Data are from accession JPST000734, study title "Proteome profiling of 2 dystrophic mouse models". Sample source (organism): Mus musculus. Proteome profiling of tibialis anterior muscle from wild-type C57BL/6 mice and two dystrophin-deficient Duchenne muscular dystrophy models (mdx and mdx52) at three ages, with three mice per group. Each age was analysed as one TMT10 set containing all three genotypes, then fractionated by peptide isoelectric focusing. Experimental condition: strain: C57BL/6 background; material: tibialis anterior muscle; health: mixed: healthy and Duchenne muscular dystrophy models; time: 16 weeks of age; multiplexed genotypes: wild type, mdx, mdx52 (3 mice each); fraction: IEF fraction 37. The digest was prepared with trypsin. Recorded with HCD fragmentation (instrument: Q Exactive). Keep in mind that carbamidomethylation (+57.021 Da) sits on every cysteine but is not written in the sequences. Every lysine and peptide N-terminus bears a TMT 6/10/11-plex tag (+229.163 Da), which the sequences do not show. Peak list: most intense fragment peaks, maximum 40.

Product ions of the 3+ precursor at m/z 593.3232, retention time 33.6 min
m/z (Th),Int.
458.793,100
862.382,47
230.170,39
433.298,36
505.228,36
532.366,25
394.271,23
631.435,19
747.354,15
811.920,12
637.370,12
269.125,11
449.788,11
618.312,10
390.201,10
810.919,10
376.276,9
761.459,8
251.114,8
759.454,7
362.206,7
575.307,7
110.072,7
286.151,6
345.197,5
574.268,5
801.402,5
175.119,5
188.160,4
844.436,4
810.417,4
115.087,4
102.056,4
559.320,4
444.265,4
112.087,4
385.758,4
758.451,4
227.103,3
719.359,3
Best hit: CDLEDERVVGK
Confidence: confident
Modified residues: only the fixed ones
Monoisotopic mass: 1776.9446 Da
Precursor error: +1.8 ppm
Matched intensity: 79%
Bond coverage: 10 of 10
Order not shown by the fragments: none
What each peak is:
y1: 376.276
y2: 433.298
y3: 532.366
y4: 631.435
y5++: 394.271
y6++: 458.793
y9++: 637.370
b1: 390.201
b2: 505.228
b3: 618.312
b4: 747.354
b5: 862.382
b7++: 574.268
y5-NH3++: 385.758
y6-H2O++: 449.788
a1: 362.206
a4: 719.359
internal ER: 286.151
Imm-E: 102.056
Imm-R-NH3: 112.087
tag ion: 230.170